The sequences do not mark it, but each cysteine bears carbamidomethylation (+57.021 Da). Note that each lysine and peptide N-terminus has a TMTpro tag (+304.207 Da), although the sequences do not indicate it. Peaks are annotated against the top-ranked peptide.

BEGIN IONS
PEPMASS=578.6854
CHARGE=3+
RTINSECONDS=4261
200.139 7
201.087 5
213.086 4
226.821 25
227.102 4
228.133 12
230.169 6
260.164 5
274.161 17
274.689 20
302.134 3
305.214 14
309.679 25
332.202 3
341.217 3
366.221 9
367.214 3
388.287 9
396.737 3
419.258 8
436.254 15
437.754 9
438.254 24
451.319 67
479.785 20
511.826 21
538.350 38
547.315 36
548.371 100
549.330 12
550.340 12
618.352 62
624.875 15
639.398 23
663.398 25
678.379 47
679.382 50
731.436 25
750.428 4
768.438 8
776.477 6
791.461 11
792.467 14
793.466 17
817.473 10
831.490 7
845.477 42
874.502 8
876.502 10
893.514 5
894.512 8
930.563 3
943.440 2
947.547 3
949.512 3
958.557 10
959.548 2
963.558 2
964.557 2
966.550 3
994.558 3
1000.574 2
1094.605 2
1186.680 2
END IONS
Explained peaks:
451.319,y1
548.371,y2
274.689,y2 2+
663.398,y3
332.202,y3 2+
776.477,y4
419.258,b1
547.315,b2
618.352,b3
731.436,b4
845.477,b5
958.557,b6
1186.680,b8
550.340,y7-NH3 2+
930.563,a6
200.139,internal LN-CO
213.086,internal DP
228.133,internal LN
341.217,internal LNL
305.214,tag ion
Assignment: NQALNLIDPK (almost certain, 99%)
Theoretical neutral mass: 1733.0333 Da
Precursor mass error: +0.6 ppm
Bond coverage: 9 of 9
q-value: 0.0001
Source protein: Uncharacterized protein (Bd3518, Q6MHM3)
Taxon: Bdellovibrio bacteriovorus
Order not fixed by the main ion series: none
Probably co-isolated: MLELTAETSK, 3+, precursor 577.67. Ions: y2 538.350, y3 639.398, b3 678.379, y4 768.438, b4 791.461

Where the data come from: The biological source of the sample is Bdellovibrio bacteriovorus HD100. Sample conditions: strain: HD100 and K-12 MG1655; material: cell pellet; genotype: wild type; medium: Ca/HEPES buffer. Peptides were produced with trypsin as the protease. Instrument = Orbitrap Fusion Lumos.